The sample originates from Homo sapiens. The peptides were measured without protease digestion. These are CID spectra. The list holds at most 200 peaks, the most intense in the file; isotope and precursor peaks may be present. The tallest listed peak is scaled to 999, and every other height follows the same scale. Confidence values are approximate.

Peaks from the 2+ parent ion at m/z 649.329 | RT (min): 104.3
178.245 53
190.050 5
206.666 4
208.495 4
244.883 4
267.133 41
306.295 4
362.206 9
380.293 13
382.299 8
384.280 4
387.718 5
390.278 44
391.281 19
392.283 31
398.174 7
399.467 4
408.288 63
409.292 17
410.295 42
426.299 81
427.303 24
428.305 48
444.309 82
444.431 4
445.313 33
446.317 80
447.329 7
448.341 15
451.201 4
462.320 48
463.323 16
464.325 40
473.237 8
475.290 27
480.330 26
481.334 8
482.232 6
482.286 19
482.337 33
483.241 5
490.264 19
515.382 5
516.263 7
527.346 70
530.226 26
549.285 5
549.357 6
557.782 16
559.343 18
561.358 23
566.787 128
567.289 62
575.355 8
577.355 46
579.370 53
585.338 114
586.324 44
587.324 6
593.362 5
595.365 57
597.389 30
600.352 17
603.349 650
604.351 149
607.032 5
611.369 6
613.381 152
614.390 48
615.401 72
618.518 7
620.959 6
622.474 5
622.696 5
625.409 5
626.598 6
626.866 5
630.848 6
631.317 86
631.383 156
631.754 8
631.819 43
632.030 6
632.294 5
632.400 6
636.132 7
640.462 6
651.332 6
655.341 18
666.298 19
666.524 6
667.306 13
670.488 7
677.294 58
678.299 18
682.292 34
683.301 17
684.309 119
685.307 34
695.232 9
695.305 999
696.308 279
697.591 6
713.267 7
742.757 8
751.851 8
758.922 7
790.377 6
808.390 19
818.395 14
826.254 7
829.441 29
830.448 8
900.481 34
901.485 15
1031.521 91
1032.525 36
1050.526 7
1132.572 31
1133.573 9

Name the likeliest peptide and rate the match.
QTFLIPEAMTF [99%]

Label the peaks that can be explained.
y2 (267.13); int. TFL (362.21); y3 (398.17); y4-18 (451.20); b4-17 (473.24); int. TFLI (475.29); b4 (490.26); int. PEAMT (530.23); a5 (575.36); b5-18 (585.34); b5-17 (586.32); b5-17 iso1 (587.32); b5 (603.35); b5 iso1 (604.35); y6-18 (677.29); y6-18 iso1 (678.30); y6 (695.31); y6 iso1 (696.31); y7-18 (790.38); y7 (808.39); b7 (829.44); b7 iso1 (830.45); b8 (900.48); b8 iso1 (901.49); b9 (1031.52); b9 iso1 (1032.53); y9-18 (1050.53); b10 (1132.57); b10 iso1 (1133.57)

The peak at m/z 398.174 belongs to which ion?
That's y3 at m/z 398.174, in other words the last 3 residues (MTF), charge 1+.

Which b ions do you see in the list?
b4, b5, b7, b8, b9 and b10.